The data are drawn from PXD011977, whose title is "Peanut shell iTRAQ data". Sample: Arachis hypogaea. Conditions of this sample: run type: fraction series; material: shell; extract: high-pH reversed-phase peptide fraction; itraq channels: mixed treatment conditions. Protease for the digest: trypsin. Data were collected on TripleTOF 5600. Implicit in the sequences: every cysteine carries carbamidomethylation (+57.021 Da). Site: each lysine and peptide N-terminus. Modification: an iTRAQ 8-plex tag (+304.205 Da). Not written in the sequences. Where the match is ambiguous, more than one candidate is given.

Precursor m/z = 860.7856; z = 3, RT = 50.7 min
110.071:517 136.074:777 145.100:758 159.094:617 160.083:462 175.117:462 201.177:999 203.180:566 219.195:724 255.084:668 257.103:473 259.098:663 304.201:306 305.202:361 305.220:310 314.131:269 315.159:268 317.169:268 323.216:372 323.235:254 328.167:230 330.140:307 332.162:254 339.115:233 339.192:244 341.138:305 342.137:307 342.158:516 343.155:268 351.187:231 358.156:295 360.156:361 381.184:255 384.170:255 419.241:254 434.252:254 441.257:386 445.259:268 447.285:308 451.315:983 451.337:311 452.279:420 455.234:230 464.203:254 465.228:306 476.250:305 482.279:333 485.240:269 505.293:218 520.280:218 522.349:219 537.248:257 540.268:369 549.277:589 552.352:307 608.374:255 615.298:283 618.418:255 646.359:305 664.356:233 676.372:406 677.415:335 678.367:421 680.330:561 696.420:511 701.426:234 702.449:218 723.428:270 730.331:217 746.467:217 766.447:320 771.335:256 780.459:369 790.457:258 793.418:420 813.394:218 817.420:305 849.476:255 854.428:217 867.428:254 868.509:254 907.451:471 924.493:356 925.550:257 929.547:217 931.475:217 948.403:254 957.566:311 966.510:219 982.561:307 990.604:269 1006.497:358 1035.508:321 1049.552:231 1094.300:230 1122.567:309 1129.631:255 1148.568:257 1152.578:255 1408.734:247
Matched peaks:
136.074	imm Y
305.202	y3^2
434.252	b1
451.315	y1
522.349	y2
549.277	b2
680.330	b3
696.420	y4
793.418	b4
907.451	b5
982.561	y7
1035.508	b6
Proposed sequence: EDMLNQLYSSISAQSSAK - confident
Theoretical neutral mass: 2579.3362 Da
Matched intensity: 17%
Bond coverage: 11 of 17